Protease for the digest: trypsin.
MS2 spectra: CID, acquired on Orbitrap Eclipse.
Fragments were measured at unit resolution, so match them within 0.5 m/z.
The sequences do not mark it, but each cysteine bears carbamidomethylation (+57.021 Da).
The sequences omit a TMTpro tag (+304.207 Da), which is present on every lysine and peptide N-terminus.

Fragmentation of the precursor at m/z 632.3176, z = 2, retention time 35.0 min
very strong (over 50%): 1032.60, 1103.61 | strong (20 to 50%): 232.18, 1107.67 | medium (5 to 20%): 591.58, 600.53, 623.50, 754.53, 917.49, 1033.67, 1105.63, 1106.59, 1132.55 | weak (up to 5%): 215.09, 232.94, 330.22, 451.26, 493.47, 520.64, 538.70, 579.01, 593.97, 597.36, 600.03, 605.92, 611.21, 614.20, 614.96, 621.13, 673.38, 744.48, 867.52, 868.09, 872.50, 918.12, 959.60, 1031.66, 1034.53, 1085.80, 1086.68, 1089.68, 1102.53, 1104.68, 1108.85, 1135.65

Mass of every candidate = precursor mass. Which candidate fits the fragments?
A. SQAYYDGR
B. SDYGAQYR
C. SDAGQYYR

Option A: SQAYYDGR.

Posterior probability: 99%
Ions assigned:
- y2, 232.18
- y6, 744.48
- y7, 872.50
- b2, 520.64
- b3, 591.58
- b4, 754.53
- b5, 917.49
- b6, 1032.60
- b7, 1089.68
- parent-H2O^2, 623.50
- b6 isotope, 1033.67